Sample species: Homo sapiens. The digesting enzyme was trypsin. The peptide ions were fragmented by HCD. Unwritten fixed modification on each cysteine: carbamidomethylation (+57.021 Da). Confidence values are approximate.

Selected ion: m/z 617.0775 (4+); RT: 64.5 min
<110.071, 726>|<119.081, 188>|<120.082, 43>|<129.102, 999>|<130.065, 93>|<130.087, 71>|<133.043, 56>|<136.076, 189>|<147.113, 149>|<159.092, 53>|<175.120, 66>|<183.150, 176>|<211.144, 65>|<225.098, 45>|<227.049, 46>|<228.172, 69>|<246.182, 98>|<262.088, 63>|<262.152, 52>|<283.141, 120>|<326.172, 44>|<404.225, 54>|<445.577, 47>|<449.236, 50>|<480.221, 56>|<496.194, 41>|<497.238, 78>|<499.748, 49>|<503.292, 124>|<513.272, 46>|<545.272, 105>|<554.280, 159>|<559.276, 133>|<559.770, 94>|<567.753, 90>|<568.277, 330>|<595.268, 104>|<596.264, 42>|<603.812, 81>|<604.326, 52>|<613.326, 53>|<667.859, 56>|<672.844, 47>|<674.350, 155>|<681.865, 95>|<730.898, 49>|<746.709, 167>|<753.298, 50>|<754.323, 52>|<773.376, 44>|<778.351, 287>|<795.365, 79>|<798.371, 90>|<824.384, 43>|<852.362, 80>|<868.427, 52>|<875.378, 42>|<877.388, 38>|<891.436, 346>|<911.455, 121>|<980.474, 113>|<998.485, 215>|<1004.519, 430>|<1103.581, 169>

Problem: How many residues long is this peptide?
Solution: 21 amino acid residues.

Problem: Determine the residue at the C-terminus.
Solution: That is arginine (R).

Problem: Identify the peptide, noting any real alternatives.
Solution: KVPNREATEISHVLLCN[Deamidated]VTQR [secure]

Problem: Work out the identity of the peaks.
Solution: imm. H (110.071), imm. C(cam) (133.043), y1+ (175.120), b2-NH3+ (211.144), b2+ (228.172), y3+ (404.225), y4+ (503.292), b9++ (513.272), b11-H2O++ (604.326), b11++ (613.326), b12-H2O++ (672.844), b12++ (681.865), y19+++ (746.709), y6+ (778.351), y7+ (891.436), y8+ (1004.519), y9+ (1103.581)

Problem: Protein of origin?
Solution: Collectrin (CLTRN, Q9HBJ8), residues 60 to 80.

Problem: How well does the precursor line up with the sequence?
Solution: A theoretical m/z of 617.0787 puts the error at -1.9 ppm.

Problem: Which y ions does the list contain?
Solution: y1, y3, y4, y6, y7, y8, y9 and y19.

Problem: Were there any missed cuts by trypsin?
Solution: Number missed: 2, directly after K1 and R5.